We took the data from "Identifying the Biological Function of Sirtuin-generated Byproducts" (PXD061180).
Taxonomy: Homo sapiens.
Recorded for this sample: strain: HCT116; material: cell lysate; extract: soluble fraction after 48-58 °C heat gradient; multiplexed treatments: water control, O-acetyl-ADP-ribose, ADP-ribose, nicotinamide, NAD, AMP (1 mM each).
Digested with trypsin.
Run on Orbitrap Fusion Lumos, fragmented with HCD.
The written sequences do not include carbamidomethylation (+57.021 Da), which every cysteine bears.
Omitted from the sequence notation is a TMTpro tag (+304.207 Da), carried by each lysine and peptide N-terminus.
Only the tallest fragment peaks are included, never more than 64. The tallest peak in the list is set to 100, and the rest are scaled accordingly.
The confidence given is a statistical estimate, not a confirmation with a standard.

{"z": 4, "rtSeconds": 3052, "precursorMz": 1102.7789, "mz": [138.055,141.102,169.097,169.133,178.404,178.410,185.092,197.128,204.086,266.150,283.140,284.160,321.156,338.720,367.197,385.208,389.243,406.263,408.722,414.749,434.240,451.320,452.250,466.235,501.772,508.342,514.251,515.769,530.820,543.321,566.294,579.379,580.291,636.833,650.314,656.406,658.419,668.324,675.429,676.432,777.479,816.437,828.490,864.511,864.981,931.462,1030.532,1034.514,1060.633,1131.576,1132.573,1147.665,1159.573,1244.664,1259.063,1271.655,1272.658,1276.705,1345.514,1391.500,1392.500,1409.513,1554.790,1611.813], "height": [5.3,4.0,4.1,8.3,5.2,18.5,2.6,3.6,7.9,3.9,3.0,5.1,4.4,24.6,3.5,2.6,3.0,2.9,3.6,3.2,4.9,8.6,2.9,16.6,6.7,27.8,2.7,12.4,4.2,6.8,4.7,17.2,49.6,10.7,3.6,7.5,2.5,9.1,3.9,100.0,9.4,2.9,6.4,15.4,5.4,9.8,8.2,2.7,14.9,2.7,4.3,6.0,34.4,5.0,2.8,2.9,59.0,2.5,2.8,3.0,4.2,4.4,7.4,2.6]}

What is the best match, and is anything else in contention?
THLCDVEIPGQGPM[+15.9949]CESNSTM[+15.9949]PGPSLESPVSTPAGK (0.98)

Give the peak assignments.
[(676.43, "y4"), (1272.66, "b8"), (580.29, "b7^2"), (1159.57, "b7"), (508.34, "y2"), (338.72, "y4^2"), (579.38, "y3"), (466.24, "b5^2"), (864.51, "y6"), (1060.63, "y8"), (515.77, "b6^2"), (636.83, "b8^2"), (931.46, "b5"), (777.48, "y5"), (451.32, "y1"), (169.13, "int. PV-28"), (1030.53, "b6"), (656.41, "b3"), (1554.79, "b11"), (543.32, "b2"), (1147.67, "y9"), (284.16, "int. SPV"), (1244.66, "a8"), (1132.57, "y20^2"), (530.82, "y8^2"), (169.10, "int. PA"), (141.10, "int. PA-28"), (266.15, "int. SPV-18"), (408.72, "b4^2"), (197.13, "int. PV"), (389.24, "y5^2"), (283.14, "int. PGQ"), (406.26, "b1"), (816.44, "b4"), (452.25, "int. PGPSL"), (1259.06, "b20-17^2"), (1131.58, "a7"), (514.25, "int. PSLES"), (185.09, "int. PS"), (385.21, "int. PVST"), (1611.81, "b12"), (658.42, "y4-18"), (1276.71, "y10")]

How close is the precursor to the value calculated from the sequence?
The mass error is -2.8 ppm, as the calculated m/z is 1102.7820.

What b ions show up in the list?
b1, b2, b3, b4, b5, b6, b7, b8, b11 and b12.

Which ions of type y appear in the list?
y1, y2, y3, y4, y5, y6, y8, y9, y10 and y20.

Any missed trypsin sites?
No.